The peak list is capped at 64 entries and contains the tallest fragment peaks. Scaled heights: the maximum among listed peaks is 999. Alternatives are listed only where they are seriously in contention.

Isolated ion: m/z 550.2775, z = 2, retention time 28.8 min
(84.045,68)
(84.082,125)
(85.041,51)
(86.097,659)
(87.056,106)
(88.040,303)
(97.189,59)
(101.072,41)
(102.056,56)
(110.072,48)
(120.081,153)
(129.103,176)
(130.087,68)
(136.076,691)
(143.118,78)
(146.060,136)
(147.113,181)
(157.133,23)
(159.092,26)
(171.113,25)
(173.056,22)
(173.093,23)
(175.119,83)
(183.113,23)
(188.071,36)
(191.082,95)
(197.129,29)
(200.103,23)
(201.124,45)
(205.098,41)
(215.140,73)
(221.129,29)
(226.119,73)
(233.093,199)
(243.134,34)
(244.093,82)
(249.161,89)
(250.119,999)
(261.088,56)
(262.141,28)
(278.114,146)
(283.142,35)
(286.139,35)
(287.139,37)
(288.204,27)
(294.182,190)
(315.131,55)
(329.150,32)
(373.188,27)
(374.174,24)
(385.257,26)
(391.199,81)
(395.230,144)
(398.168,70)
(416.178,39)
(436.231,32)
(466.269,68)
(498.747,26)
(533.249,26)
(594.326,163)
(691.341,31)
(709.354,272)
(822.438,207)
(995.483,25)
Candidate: NYLDGAATFK, firm
Modified residues: none
Chemical formula: C50H74N12O16
Monoisotopic mass: 1098.5346 Da
Precursor mass error: +5.3 ppm
Source protein: Apolipophorins (Q9U943)
Protein positions: 1445-1454
Precursor neutral mass: 1098.540 Da
Stretches of unproven order: N1-Y2, G5-A6
Fragment ions:
- y1, 147.113
- y2, 294.182
- y3, 395.230
- y4, 466.269
- y6, 594.326
- y7, 709.354
- y8, 822.438
- b2, 278.114
- b3, 391.199
- y1-H2O, 129.103
- y1-NH3, 130.087
- y7-H2O, 691.341
- b2-NH3, 261.088
- b3-H2O, 373.188
- b3-NH3, 374.174
- a1, 87.056
- a2, 250.119
- internal-DG, 173.056
- internal-AT, 173.093
- internal-GAA, 200.103
- internal-DGA, 244.093
- internal-LDG, 286.139
- internal-DGAA, 315.131
- imm(K-NH3), 84.082
- imm(L/I), 86.097
- imm(D), 88.040
- imm(F), 120.081
- imm(Y), 136.076

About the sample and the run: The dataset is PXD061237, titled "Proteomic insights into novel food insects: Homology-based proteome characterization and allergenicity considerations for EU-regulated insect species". Sample details: material: dried whole insect powder. Digested with trypsin. Spectra from Q Exactive HF.